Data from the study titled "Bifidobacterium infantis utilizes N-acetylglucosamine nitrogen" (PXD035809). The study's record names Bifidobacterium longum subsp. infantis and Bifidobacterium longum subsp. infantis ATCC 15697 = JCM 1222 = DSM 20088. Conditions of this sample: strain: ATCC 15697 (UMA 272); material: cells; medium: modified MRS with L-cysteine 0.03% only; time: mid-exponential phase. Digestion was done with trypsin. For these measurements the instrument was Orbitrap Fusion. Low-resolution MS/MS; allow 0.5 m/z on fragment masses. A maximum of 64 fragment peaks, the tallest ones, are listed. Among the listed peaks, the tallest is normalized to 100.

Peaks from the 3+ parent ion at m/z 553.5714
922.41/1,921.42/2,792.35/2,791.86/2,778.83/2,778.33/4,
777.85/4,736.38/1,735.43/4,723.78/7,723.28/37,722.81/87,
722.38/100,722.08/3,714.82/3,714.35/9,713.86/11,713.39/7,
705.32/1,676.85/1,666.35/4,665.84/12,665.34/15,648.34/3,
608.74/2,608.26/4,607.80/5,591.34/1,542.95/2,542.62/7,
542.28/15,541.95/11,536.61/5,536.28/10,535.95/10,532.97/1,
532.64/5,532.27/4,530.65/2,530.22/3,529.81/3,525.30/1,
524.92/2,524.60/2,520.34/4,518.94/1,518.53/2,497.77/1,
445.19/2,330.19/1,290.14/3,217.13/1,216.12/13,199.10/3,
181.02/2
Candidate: SQNN(deam)GVHGESGATEDR (prob. 95%)
Mods: deamidation on N4; Theoretical neutral mass: 1657.6928 Da; Explained intensity: 36%; Protein: Extracellular solute-binding protein, family 5 (Blon_2012, B7GUD3); Observed mass: 1657.692 Da
Peak identities:
199.10 → b2-NH3
216.12 → b2
290.14 → y2
520.34 → y4
529.81 → y10(2+)
607.80 → y12(2+)
648.34 → y6
665.34 → y13(2+)
713.39 → y14-H2O(2+)
722.38 → y14(2+)
735.43 → y7
736.38 → y7 13C
921.42 → y9
922.41 → y9 13C